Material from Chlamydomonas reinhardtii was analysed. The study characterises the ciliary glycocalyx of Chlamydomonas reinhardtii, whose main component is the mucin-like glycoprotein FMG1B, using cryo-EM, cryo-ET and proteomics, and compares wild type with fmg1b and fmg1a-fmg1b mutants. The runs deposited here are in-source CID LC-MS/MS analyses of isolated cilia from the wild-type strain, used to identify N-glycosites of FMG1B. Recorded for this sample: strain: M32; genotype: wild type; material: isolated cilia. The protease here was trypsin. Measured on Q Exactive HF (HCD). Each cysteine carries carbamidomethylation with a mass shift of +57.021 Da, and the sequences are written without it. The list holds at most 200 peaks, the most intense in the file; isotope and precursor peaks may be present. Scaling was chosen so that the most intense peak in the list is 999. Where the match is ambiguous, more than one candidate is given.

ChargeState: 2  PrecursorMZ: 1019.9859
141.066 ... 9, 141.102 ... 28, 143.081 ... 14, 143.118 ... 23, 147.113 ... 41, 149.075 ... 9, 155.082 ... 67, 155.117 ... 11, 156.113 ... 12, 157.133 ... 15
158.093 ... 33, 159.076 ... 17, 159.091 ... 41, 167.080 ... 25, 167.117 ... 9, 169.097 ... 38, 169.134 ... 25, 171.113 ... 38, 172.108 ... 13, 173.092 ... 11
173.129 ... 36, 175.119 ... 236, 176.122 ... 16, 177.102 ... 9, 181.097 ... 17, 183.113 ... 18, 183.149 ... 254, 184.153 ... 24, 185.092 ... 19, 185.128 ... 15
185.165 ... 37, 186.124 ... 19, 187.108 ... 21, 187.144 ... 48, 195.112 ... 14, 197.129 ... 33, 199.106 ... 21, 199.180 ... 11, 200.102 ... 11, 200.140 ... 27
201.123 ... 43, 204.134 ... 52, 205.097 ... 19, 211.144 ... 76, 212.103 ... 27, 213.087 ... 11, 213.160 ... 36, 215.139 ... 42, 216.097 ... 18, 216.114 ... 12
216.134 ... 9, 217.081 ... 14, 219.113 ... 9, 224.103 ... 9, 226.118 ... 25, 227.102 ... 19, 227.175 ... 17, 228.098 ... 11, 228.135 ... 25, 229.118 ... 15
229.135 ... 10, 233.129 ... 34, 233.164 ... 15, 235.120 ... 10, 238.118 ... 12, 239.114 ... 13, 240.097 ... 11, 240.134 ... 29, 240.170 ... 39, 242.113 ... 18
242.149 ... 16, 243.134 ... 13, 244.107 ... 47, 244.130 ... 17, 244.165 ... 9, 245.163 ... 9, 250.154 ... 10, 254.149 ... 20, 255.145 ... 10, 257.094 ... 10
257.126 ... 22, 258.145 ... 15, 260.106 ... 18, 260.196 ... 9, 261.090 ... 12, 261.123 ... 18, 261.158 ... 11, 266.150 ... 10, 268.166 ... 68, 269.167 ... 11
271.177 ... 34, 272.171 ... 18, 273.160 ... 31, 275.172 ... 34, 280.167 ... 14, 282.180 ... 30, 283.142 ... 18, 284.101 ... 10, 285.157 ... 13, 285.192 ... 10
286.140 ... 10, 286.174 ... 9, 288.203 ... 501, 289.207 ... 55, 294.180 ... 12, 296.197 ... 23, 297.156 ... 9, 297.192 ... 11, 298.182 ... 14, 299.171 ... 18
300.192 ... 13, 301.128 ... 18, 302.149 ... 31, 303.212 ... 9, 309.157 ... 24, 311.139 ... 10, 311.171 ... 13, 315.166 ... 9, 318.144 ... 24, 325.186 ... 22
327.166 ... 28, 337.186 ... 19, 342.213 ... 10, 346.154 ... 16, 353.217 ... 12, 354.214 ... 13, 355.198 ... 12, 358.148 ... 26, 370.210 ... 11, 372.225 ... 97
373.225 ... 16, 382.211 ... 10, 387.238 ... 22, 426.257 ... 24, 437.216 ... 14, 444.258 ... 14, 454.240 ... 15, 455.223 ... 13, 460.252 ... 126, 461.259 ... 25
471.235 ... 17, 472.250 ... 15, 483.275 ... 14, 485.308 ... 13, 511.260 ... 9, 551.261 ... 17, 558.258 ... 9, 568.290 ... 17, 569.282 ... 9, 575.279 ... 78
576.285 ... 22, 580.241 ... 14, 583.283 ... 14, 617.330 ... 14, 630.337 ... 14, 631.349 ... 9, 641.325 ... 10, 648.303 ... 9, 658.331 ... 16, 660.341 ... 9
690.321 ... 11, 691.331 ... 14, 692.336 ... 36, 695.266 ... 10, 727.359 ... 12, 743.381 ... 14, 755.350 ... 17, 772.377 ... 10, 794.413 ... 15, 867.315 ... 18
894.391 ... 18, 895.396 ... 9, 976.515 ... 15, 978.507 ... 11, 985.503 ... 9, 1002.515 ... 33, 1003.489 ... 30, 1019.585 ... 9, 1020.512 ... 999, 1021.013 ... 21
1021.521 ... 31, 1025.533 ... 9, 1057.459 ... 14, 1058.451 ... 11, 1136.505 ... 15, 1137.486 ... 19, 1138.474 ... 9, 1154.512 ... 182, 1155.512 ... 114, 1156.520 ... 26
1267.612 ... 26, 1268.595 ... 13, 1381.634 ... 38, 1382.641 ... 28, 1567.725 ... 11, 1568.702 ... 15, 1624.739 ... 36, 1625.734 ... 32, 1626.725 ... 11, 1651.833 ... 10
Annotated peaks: 175.119 y1, 288.203 y2, 460.252 y4, 575.279 y5, 894.391 y8, 1057.459 y9, 1154.512 y10, 1381.634 y12, 1567.725 y13, 1624.739 y14, 205.097 b2, 302.149 b3, 472.250 b5, 658.331 b6, 772.377 b7, 158.093 y1-NH3, 271.177 y2-NH3, 558.258 y5-NH3, 1136.505 y10-H2O, 1137.486 y10-NH3, 454.240 b5-H2O, 755.350 b7-NH3, 177.102 a2, 444.258 a5, 630.337 a6, 268.166 internal-GPI, 286.140 internal-GDL, 318.144 internal-PYG, 325.186 internal-NIP, 471.235 internal-IGWN, 568.290 internal-PIGWN, 580.241 internal-PYGFD, 695.266 internal-PYGFDD, 159.091 Imm-W, 176.122 y1 isotope, 269.167 internal-GPI isotope, 289.207 y2 isotope, 461.259 y4 isotope, 576.285 y5 isotope, 895.396 y8 isotope, 1155.512 y10 isotope, 1156.520 y10 2nd isotope, 1382.641 y12 isotope, 1625.734 y14 isotope, 1626.725 y14 2nd isotope
Hits:
1. FGPIGWNIPYGFDDGDLR: 0.99
Modified residues: none
Formula: C96H131N23O27
Precursor error: -0.6 ppm
Share of listed intensity explained: 33%
Bond coverage: 13 of 17
Measured neutral mass: 2037.957 Da